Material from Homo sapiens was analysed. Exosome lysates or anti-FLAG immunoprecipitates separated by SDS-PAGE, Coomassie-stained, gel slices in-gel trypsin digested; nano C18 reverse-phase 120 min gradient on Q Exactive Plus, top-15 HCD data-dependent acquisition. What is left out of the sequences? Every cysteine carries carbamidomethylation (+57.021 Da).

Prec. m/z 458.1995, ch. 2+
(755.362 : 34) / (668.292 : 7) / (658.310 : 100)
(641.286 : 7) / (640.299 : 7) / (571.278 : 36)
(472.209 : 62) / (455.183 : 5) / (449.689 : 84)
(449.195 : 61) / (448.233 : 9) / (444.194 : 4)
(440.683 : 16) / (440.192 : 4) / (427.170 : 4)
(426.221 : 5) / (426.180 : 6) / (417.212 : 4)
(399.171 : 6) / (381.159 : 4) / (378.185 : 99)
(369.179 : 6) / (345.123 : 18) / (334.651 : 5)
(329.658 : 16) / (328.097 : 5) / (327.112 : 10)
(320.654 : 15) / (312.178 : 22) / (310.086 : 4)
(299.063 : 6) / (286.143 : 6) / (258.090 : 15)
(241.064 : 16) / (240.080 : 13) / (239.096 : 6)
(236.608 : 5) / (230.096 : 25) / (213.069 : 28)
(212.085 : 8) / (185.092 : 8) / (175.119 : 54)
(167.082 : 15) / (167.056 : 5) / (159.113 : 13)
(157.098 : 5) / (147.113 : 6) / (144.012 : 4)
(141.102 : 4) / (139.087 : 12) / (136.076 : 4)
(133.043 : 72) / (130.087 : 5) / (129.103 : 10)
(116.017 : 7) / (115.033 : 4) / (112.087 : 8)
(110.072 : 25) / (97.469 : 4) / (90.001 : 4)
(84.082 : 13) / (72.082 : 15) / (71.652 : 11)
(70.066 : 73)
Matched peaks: imm P (70.07), imm V (72.08), imm H (110.07), imm R-NH3 (112.09), a1 (133.04), internal-PS-CO (157.10), internal-PS-H2O (167.08), y1 (175.12), internal-PS (185.09), a2 (230.10), b2-H2O (240.08), b2 (258.09), y4^2 (286.14), y2 (312.18), y5-H2O^2 (320.65), b3-H2O (327.11), y5^2 (329.66), b3 (345.12), y6-H2O^2 (369.18), y6^2 (378.19), b4-H2O (426.18), b4 (444.19), parent-H2O^2 (449.20), parent-NH3^2 (449.69), y3-NH3 (455.18), y3 (472.21), y4 (571.28), y5-H2O (640.30), y5-NH3 (641.29), y5 (658.31), y6 (755.36)
Best candidate: CPSVCHR
Reliability: 99%
Competing matches: none found
Calculated monoisotopic mass: 914.3851 Da
Precursor error: -0.7 ppm
Intensity explained: 79%
Backbone bonds with an ion: 6 of 6
Protein: NF-X1-type zinc finger protein NFXL1 (NFXL1, Q6ZNB6)
Residues: 508-514
Protein's organism: Homo sapiens
Observed mass: 914.384 Da